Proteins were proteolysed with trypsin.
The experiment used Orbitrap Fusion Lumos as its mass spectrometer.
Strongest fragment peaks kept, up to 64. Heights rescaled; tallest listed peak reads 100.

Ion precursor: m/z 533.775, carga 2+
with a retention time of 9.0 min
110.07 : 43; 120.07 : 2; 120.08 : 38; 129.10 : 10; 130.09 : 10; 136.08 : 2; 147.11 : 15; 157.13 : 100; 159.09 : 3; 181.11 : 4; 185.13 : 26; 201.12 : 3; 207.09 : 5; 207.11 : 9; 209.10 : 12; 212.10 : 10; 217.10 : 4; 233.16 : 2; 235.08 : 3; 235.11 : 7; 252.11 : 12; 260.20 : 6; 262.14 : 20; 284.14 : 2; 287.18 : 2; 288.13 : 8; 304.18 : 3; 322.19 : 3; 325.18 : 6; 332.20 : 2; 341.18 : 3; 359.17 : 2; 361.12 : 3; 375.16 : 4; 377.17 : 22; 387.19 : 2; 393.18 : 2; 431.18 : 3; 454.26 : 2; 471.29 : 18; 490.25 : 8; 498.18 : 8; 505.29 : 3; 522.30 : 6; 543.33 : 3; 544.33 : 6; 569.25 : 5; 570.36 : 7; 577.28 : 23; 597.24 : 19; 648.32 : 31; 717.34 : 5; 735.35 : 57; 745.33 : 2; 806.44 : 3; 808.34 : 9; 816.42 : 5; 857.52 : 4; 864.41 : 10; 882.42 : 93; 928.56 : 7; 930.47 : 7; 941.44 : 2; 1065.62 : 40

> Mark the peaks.
157.13 a2 | 882.42 y8 | 735.35 y7 | 120.08 imm F | 648.32 y6 | 185.13 b2 | 577.28 y5 | 377.17 y3 | 262.14 y2 | 147.11 y1 | 129.10 y1-H2O | 864.41 y8-H2O | 130.09 y1-NH3 | 207.11 internal FS-CO | 490.25 y4 | 235.11 internal FS | 717.34 y7-H2O | 217.10 internal FS-H2O | 201.12 internal SI | 431.18 internal SIDD | 332.20 b3 | 393.18 internal FSAS

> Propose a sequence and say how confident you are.
AIFSASIDDK
Confidence in the match: 99%

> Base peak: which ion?
For m/z 157.13, the assignment is a2: the first 2 residues (AI), charge 1+, minus CO.

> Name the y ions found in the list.
y1, y2, y3, y4, y5, y6, y7 and y8.